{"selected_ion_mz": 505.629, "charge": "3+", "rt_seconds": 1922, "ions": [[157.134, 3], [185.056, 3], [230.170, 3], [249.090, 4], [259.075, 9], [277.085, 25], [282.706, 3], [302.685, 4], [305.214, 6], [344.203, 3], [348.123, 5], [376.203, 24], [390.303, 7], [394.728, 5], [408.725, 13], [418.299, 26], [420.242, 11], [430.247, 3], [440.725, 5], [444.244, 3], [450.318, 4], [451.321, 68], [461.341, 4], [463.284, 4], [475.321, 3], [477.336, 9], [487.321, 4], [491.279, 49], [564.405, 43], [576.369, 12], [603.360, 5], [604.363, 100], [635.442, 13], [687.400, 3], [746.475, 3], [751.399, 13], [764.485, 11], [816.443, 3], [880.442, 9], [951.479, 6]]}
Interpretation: [TMTpro]-DAIM[Oxidation]EAIK[TMTpro]
Confidence: 99%
Not ruled out: none close
Mods: a TMTpro tag on the N-terminus, oxidation on M4 and a TMTpro tag on K8 | Calculated mass: 1513.8671 Da | Intensity explained: 75% | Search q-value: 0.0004 | Taxon: Mus musculus | Measured neutral mass: 1513.865 Da | Specificity: one end was not made by the enzyme | Order not fixed by the main ion series: none
Annotated peaks: int M[Oxidation]E-28 = 249.09, int M[Oxidation]E-18 = 259.08, int M[Oxidation]E = 277.09, y2(2+) = 282.71, tag ion = 305.21, int M[Oxidation]EA = 348.12, b1 = 420.24, y1 = 451.32, a2 = 463.28, b2 = 491.28, y2 = 564.41, a3 = 576.37, b3 = 604.36, y3 = 635.44, b4-64 = 687.40, y4-18 = 746.48, b4 = 751.40, y4 = 764.49, b5-64 = 816.44, b5 = 880.44, b6 = 951.48

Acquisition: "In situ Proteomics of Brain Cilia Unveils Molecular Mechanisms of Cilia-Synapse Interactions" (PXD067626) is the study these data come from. Sample from Mus musculus. Recorded for this sample: extract: streptavidin-enriched biotinylated proteins; fraction: fraction 5. Cleavage enzyme: trypsin. The technique used to fragment the peptides was HCD.